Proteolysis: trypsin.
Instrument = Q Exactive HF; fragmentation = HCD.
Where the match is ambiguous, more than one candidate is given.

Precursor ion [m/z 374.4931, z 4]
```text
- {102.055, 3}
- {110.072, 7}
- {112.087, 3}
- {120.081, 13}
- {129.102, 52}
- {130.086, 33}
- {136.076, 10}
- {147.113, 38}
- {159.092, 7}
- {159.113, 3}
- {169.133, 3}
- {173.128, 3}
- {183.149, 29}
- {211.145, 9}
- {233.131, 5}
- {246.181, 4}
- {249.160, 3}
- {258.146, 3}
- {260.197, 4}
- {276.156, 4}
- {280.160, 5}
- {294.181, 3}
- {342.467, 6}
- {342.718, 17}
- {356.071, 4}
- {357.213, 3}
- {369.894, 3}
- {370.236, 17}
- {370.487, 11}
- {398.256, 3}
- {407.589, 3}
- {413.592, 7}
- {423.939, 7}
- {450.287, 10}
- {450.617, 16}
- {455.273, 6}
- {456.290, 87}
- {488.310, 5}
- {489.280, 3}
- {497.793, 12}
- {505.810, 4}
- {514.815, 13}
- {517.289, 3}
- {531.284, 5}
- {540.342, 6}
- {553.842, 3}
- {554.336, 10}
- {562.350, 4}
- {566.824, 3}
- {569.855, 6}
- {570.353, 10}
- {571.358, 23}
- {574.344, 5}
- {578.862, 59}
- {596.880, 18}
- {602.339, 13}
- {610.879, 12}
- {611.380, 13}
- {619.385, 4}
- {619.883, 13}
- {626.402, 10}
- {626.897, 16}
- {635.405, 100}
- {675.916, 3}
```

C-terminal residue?
That is lysine (K).

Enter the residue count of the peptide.
Length: 12 residues.

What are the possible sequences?
KPLTRLQERLIK - confident

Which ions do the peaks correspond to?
{"imm. E": 102.055, "imm. R-NH3": 112.087, "y1-H2O": 129.102, "y1-NH3": 130.086, "y1": 147.113, "int PL-CO": 183.149, "int PL": 211.145, "y2": 260.197, "y11(4+)": 342.467, "prec-NH3(4+)": 370.236, "prec-NH3(4+) isotope": 370.487, "y10(3+)": 423.939, "y7(2+)": 450.287, "y11(3+)": 456.290, "y9-H2O(2+)": 569.855, "y9-NH3(2+)": 570.353, "y9(2+)": 578.862, "y10-H2O(2+)": 626.402, "y10-NH3(2+)": 626.897, "y10(2+)": 635.405}